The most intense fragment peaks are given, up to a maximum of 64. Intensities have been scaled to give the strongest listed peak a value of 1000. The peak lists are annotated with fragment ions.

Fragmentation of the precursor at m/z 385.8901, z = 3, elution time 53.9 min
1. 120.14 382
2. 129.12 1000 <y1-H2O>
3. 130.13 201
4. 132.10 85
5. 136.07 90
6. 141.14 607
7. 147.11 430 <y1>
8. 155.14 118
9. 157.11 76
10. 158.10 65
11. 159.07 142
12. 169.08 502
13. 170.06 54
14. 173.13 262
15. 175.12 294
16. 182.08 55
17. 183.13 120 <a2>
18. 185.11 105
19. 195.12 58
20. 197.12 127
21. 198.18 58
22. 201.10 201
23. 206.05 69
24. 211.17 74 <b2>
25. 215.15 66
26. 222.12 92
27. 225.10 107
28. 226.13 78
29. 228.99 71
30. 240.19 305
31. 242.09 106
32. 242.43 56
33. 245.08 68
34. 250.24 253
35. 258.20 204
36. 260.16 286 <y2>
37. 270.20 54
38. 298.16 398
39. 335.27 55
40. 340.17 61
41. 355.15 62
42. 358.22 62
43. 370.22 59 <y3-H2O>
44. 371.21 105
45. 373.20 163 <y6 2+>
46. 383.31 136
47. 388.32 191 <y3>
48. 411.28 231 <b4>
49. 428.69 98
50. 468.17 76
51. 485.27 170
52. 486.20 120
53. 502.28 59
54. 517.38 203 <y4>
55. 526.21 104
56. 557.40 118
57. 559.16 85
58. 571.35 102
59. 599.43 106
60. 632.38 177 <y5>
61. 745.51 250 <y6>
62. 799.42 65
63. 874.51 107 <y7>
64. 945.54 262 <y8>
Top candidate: LPAELDEKLK
Probability correct: 0.99
PTMs: none
Molecular formula: C52H90N12O17
Precursor error: -5.4 ppm
Share of listed intensity explained: 34%
Cleavages seen: 8 of 9
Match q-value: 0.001
Source protein: Acetyl-CoA carboxylase (AB1Y20_014521, A0AB34IBJ9)
Taxon: Prymnesium parvum
Precursor neutral mass: 1154.648 Da

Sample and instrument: The sample comes from Prymnesium parvum. Sample conditions: strain: 12B1; material: lyophilized cell pellet; extract: tryptic peptides (urea/SDS lysate). Enzyme: trypsin. Tandem mass spectra were obtained on Orbitrap Fusion by means of HCD fragmentation. Low-resolution MS/MS; allow 0.5 m/z on fragment masses.